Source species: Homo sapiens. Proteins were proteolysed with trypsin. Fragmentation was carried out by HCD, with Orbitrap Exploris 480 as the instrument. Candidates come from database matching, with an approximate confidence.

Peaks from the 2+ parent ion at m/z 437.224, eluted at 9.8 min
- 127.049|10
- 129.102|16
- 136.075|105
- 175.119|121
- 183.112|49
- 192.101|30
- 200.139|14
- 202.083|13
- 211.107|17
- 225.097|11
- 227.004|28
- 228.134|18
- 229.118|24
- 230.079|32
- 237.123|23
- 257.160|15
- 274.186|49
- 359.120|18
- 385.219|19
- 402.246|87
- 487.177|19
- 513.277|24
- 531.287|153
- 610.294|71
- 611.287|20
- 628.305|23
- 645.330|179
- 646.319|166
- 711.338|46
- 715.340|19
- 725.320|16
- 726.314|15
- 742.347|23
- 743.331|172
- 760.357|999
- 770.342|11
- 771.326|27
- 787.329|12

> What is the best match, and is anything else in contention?
LDNVGEAR
P(correct): 99%

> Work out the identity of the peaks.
{"175.12": "y1", "531.29": "y5", "645.33": "y6", "760.36": "y7", "229.12": "b2", "513.28": "y5-H2O", "742.35": "y7-H2O", "743.33": "y7-NH3", "211.11": "b2-H2O", "202.08": "internal-DN-CO", "230.08": "internal-DN"}